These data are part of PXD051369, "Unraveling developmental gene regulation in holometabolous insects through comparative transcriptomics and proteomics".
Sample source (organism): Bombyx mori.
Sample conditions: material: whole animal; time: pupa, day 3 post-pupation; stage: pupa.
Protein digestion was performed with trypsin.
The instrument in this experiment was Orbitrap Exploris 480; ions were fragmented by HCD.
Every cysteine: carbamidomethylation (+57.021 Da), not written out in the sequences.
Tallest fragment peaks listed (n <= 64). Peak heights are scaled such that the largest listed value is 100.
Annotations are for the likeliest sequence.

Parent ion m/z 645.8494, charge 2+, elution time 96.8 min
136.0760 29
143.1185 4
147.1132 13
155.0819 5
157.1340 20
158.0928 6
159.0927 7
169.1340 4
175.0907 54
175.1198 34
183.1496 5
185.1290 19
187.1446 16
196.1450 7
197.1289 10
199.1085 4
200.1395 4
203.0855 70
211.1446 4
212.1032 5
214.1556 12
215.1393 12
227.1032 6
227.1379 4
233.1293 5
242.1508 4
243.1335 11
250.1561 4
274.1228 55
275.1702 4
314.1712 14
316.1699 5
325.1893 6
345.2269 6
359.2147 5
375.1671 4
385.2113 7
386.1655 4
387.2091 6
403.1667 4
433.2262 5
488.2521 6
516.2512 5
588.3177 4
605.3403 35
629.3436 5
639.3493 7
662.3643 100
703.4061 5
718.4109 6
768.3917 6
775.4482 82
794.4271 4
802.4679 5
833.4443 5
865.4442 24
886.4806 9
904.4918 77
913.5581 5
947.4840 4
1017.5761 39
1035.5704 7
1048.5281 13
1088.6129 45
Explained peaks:
y1 175.1198
y3 345.2269
y5 605.3403
y6 662.3643
y7 775.4482
y8 904.4918
y9 1017.5761
y10 1088.6129
b2 203.0855
b3 274.1228
b4 387.2091
b5 516.2512
y1-NH3 158.0928
y5-NH3 588.3177
y8-H2O 886.4806
a2 175.0907
a4 359.2147
a5 488.2521
internal GP 155.0819
internal AL-CO 157.1340
internal AL 185.1290
internal LE-CO 215.1393
internal LE 243.1335
internal ALE 314.1712
internal MAL 316.1699
internal GPYG 375.1671
immonium Y 136.0760
Candidate sequences:
  AMALELGPYGIR - 99%
PTMs: none
Formula: C58H95N15O16S
Calculated mass: 1289.6802 Da
Error: +3.1 ppm
Cleavages seen: 8 of 11
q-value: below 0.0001
Order not fixed by the main ion series: A1-M2, P8-Y9, G10-I11